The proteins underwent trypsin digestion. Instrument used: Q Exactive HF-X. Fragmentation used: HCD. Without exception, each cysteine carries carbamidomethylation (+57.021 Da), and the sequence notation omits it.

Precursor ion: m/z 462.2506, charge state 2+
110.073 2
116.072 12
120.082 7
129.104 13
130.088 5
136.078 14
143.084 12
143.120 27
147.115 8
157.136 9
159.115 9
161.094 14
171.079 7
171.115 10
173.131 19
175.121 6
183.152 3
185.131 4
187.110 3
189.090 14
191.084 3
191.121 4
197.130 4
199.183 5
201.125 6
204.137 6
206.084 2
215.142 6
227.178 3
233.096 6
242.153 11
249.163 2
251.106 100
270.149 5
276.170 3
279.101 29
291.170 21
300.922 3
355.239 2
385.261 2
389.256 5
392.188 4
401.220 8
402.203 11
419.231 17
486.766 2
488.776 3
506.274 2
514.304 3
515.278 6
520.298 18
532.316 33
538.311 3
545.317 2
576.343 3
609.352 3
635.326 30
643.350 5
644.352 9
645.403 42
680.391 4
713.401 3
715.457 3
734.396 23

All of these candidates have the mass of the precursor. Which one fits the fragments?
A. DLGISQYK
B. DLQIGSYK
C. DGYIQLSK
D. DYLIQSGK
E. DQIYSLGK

Candidate D, DYLIQSGK. The number of matched b and y ions is 1 for A, 1 for B, 1 for C, 8 for D and 3 for E.

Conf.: very strong, 99%
Interpreted peaks: y1-18 = 129.104, y1-17 = 130.088, imm(Y) = 136.078, y1 = 147.115, y2-17 = 187.110, int. LI-28 = 199.183, y2 = 204.137, int. LI = 227.178, a2 = 251.106, b2 = 279.101, y3 = 291.170, b3 = 392.188, y4-18 = 401.220, y4-17 = 402.203, y4 = 419.231, y5-18 = 514.304, y5 = 532.316, y6 = 645.403
Further peaks fit a co-eluting peptide: GIALGTSAHAIGTSK (3+), giving b2 = 171.115, b3 = 242.153, b4 = 355.239, y6 = 576.343, y7 = 713.401